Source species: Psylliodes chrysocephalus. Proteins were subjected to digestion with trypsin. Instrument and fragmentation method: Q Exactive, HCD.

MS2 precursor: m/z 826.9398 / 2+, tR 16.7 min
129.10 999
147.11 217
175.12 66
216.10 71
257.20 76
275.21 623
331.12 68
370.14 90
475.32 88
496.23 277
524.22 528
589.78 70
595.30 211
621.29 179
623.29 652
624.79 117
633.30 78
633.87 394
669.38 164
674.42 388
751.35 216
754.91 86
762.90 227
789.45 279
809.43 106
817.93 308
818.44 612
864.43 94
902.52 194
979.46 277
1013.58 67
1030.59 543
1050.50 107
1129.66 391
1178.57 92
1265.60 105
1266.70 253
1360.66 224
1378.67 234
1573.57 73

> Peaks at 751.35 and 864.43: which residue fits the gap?
The peaks are 113.08 apart, matching leucine or isoleucine (L/I) with residue mass 113.08.

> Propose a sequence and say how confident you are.
GSGNAHVQIDAQSIKK
Confidence: confident, 99%

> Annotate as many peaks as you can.
129.10 -> y1-H2O; 623.29 -> b7; 275.21 -> y2; 818.44 -> precursor-NH3^2; 1030.59 -> y9; 524.22 -> b6; 633.87 -> y11^2; 1129.66 -> y10; 674.42 -> y6; 817.93 -> precursor-H2O^2; 789.45 -> y7; 496.23 -> a6; 979.46 -> b10; 1266.70 -> y11; 1378.67 -> b14; 1360.66 -> b14-H2O; 147.11 -> y1; 751.35 -> b8; 595.30 -> a7; 902.52 -> y8; 669.38 -> y12^2; 624.79 -> b13-NH3^2; 1050.50 -> b11; 1265.60 -> b13; 864.43 -> b9; 1178.57 -> b12; 370.14 -> b5-NH3; 475.32 -> y4; 754.91 -> y14^2; 633.30 -> b13^2; 257.20 -> y2-H2O; 216.10 -> internal QS; 589.78 -> b12^2; 1013.58 -> y9-NH3